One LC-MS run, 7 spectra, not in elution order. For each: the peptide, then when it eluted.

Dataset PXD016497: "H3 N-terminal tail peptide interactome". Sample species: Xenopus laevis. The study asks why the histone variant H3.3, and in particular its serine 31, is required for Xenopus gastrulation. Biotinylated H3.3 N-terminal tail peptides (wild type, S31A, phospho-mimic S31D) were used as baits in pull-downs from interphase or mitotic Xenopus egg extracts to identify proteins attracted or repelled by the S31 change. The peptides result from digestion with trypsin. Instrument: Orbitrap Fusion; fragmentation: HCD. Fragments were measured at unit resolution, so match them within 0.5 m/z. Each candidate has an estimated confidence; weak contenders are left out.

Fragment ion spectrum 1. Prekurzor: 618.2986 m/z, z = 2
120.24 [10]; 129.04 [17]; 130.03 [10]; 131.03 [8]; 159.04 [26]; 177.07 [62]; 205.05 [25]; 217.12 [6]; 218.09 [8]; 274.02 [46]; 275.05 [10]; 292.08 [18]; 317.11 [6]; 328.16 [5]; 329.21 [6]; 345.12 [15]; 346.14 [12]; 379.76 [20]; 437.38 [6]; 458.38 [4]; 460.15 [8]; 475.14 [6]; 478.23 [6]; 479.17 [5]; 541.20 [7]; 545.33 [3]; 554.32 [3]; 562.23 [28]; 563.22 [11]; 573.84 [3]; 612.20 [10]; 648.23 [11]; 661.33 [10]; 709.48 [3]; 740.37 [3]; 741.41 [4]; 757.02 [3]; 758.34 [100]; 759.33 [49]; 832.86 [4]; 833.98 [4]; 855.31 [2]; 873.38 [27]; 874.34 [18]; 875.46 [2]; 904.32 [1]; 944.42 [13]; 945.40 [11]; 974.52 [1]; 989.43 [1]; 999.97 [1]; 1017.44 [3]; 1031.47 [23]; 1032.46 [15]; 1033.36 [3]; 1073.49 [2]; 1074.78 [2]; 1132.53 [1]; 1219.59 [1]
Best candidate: GFSADPVSEQAK, probability 99%
Fragment assignments: 758.34 -> y7 | 177.07 -> a2 | 759.33 -> y7 M+1 | 274.02 -> b3-H2O | 562.23 -> y5 | 873.38 -> y8 | 205.05 -> b2 | 1031.47 -> y10 | 379.76 -> y7²⁺ | 874.34 -> y8 M+1 | 292.08 -> b3 | 129.04 -> y1-H2O | 1032.46 -> y10 M+1 | 345.12 -> b4-H2O | 944.42 -> y9 | 346.14 -> y3 | 563.22 -> y5 M+1 | 661.33 -> y6 | 460.15 -> b5-H2O | 218.09 -> y2 | 475.14 -> y4 | 437.38 -> y8²⁺ | 478.23 -> b5 | 329.21 -> y3-NH3 | 328.16 -> y3-H2O | 741.41 -> y7-NH3 | 740.37 -> y7-H2O | 855.31 -> y8-H2O
Recorded at 23.8 min

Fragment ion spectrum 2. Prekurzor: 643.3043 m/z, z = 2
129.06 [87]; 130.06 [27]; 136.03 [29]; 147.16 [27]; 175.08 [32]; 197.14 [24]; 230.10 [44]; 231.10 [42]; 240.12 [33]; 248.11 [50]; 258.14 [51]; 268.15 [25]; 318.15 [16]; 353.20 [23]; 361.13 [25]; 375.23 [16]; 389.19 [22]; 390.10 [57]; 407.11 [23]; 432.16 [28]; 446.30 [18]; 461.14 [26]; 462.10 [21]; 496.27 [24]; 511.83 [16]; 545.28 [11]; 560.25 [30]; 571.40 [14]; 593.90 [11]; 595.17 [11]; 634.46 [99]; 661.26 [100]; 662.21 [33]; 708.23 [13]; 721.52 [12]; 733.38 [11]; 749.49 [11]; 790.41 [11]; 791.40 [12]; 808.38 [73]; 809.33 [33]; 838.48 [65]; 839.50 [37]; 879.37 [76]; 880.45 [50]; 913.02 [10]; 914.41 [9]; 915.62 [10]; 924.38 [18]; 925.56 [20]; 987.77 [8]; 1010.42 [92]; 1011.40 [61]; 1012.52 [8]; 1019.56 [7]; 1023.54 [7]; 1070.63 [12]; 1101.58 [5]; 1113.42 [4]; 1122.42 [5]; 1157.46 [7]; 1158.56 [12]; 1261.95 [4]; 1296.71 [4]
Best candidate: QFMAFTQAGER, probability 99%
Fragment assignments: 661.26 -> y6 | 634.46 -> parent-H2O²⁺ | 1010.42 -> y9 | 879.37 -> y8 | 808.38 -> y7 | 1011.40 -> y9 M+1 | 390.10 -> b3-NH3 | 258.14 -> b2-H2O | 248.11 -> a2 | 880.45 -> y8 M+1 | 809.33 -> y7 M+1 | 662.21 -> y6 M+1 | 175.08 -> y1 | 560.25 -> y5 | 432.16 -> y4 | 461.14 -> b4-NH3 | 361.13 -> y3 | 407.11 -> b3 | 389.19 -> b3-H2O | 708.23 -> b6-H2O | 791.40 -> y7-NH3 | 790.41 -> y7-H2O | 1157.46 -> y10
Recorded at 41.6 min

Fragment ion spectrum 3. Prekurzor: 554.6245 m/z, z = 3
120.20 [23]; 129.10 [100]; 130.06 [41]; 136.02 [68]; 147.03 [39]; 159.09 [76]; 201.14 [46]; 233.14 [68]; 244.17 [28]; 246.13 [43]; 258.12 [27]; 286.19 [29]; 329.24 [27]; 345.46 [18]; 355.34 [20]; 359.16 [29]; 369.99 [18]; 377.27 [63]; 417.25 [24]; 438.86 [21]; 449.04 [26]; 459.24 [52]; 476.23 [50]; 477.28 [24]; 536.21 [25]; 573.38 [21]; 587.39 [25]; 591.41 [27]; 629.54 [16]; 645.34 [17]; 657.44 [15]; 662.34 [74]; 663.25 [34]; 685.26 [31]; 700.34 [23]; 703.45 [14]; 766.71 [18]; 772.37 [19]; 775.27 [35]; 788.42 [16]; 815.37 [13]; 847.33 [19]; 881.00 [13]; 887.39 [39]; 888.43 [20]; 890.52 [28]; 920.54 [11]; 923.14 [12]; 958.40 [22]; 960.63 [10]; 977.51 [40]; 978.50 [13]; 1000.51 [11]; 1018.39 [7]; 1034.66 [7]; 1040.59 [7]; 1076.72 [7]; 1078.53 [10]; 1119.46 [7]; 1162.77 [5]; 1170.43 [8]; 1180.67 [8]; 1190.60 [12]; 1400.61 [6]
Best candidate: LDDKNVSDLWVMVK, probability 99%
Fragment assignments: 129.10 -> y1-H2O | 159.09 -> immonium W | 662.34 -> y5 | 377.27 -> y3 | 459.24 -> y4-NH3 | 476.23 -> y4 | 201.14 -> a2 | 246.13 -> y2 | 977.51 -> y8 | 887.39 -> b8 | 147.03 -> y1 | 775.27 -> y6 or y13²⁺ | 663.25 -> y5 M+1 | 685.26 -> b6 | 359.16 -> y3-H2O | 890.52 -> y7 | 888.43 -> b8 M+1 | 772.37 -> b7 | 645.34 -> y5-NH3 | 978.50 -> y8 M+1 | 1190.60 -> y10 | 1000.51 -> b9 | 1076.72 -> y9
Recorded at 70.7 min

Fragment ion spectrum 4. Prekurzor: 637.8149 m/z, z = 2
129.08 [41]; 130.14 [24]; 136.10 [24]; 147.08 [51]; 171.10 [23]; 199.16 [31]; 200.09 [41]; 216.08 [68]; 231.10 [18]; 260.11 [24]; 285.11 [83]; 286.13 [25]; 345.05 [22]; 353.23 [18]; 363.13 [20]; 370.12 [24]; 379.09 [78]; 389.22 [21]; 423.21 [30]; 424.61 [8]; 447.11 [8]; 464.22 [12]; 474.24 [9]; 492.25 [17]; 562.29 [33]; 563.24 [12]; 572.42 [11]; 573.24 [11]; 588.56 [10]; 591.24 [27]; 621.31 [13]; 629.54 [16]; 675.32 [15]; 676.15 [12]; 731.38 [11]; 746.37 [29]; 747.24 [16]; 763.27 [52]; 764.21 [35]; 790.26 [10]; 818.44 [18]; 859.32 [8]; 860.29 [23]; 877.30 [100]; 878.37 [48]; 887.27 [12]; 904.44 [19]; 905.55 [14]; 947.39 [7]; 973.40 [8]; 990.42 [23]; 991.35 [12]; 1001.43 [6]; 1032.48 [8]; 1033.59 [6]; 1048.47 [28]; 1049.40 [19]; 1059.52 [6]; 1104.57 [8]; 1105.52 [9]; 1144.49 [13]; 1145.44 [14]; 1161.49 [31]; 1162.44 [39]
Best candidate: IGNINGDSDLEK, probability 99%
Fragment assignments: 877.30 -> y8 | 285.11 -> b3 | 763.27 -> y7 | 147.08 -> y1 | 878.37 -> y8 M+1 | 129.08 -> y1-H2O | 1161.49 -> y11 | 591.24 -> y5 | 370.12 -> a4 | 860.29 -> y8-NH3 | 171.10 -> b2 | 990.42 -> y9 | 389.22 -> y3 | 1144.49 -> y11-NH3 | 991.35 -> y9 M+1 | 573.24 -> y5-H2O | 859.32 -> y8-H2O | 973.40 -> y9-NH3 | 1104.57 -> y10
Recorded at 23.4 min

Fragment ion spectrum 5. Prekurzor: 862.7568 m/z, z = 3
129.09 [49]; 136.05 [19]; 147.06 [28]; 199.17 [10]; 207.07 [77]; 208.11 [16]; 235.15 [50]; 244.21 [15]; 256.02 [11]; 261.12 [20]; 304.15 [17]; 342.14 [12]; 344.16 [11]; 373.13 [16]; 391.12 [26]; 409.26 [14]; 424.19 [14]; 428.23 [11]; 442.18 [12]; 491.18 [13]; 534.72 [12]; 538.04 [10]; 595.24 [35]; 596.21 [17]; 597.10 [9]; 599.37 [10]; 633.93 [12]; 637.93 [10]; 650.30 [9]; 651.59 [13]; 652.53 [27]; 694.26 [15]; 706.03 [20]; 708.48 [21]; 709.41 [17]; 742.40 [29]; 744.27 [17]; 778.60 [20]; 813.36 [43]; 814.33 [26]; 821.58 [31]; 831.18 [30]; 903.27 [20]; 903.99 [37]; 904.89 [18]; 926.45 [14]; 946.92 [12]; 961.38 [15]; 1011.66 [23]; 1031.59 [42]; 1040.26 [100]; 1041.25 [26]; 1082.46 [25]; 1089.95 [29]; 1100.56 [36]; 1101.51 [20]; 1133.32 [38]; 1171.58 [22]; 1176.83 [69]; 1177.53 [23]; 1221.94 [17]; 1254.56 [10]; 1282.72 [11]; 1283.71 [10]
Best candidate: SFSSVGTDHRDLLASSLAFGNYNK, probability 99%
Fragment assignments: 1040.26 -> y19²⁺ | 207.07 -> a2 | 1176.83 -> y22²⁺ | 235.15 -> b2 | 129.09 -> y1-H2O | 813.36 -> y7 | 1133.32 -> y21²⁺ | 1100.56 -> y10 | 595.24 -> y5 | 831.18 -> b16²⁺ | 742.40 -> y6 | 147.06 -> y1 | 814.33 -> y7 M+1 | 391.12 -> b4-H2O | 1082.46 -> b21²⁺ or y10-H2O | 1011.66 -> y18²⁺ | 1171.58 -> y11 | 708.48 -> b13²⁺ | 1101.51 -> y10 M+1 | 261.12 -> y2 | 136.05 -> immonium Y | 304.15 -> b3-H2O | 596.21 -> y5 M+1 | 409.26 -> b4 | 424.19 -> y3 | 926.45 -> y8 | 633.93 -> y12-H2O²⁺ | 538.04 -> b10²⁺
Recorded at 61.8 min

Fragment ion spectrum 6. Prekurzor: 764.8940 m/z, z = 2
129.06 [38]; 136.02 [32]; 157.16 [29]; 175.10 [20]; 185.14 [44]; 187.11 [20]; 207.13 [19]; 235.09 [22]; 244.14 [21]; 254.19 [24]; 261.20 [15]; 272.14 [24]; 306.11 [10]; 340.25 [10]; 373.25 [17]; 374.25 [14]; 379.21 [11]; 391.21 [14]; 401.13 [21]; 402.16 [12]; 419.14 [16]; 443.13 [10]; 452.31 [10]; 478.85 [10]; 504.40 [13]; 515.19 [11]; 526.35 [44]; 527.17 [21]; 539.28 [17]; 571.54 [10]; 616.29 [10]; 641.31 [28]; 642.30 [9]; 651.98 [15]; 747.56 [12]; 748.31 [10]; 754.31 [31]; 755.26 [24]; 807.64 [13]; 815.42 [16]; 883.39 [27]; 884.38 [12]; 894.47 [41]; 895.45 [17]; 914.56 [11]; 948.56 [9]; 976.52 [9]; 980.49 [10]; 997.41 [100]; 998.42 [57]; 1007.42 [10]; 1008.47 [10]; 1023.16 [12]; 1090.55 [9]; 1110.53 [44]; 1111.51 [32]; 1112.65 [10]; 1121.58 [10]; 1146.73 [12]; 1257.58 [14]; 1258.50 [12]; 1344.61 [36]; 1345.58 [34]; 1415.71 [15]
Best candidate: IASFINELDFGFR, probability 99%
Fragment assignments: 997.41 -> y8 | 998.42 -> y8 M+1 | 526.35 -> y4 | 1110.53 -> y9 | 185.14 -> b2 | 1344.61 -> y11 | 1345.58 -> y11 M+1 | 1111.51 -> y9 M+1 | 754.31 -> y6 | 157.16 -> a2 | 641.31 -> y5 | 883.39 -> y7 | 254.19 -> b3-H2O | 272.14 -> b3 | 527.17 -> y4 M+1 | 401.13 -> b4-H2O | 244.14 -> a3 | 175.10 -> y1 | 419.14 -> b4 | 1415.71 -> y12 | 391.21 -> a4 | 1257.58 -> y10 | 884.38 -> y7 M+1 | 1258.50 -> y10 M+1 | 379.21 -> y3 | 642.30 -> y5 M+1
Recorded at 98.1 min

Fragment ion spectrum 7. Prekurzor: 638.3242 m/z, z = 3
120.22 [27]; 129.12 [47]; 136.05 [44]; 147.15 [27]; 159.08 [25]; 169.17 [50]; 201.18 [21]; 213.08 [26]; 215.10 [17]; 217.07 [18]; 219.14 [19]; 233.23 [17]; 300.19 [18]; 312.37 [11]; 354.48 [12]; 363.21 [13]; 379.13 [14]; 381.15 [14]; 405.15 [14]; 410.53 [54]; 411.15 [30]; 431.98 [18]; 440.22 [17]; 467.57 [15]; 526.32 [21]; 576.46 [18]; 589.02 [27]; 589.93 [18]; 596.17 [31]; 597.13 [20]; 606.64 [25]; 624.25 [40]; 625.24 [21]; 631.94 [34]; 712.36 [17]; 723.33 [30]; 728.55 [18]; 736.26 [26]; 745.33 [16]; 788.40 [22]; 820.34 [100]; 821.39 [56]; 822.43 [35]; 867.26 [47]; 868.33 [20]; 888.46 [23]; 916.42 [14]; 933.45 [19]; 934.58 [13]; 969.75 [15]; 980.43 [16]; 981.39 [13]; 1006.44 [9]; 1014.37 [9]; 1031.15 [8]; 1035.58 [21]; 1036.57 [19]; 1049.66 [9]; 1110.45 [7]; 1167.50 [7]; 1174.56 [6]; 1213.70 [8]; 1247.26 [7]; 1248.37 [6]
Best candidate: LAM(+15.99)QEFMILPVGADSFK, probability 90%; alternatively LAMQEFM(+15.99)ILPVGADSFK, probability 5%
The fragments leave the site open.
Fragment assignments under the best match: 820.34 -> y8 | 821.39 -> y8 M+1 | 410.53 -> y8²⁺ | 867.26 -> b7 | 129.12 -> y1-H2O | 624.25 -> y6 | 631.94 -> parent-H2O³⁺ | 596.17 -> b10²⁺ | 723.33 -> y7 | 147.15 -> y1 | 736.26 -> b6 | 625.24 -> y6 M+1 | 868.33 -> b7 M+1 | 933.45 -> y9 | 980.43 -> b8 | 381.15 -> y3 | 916.42 -> y9-NH3 | 363.21 -> y3-H2O | 934.58 -> y9 M+1 | 981.39 -> b8 M+1
Recorded at 95.1 min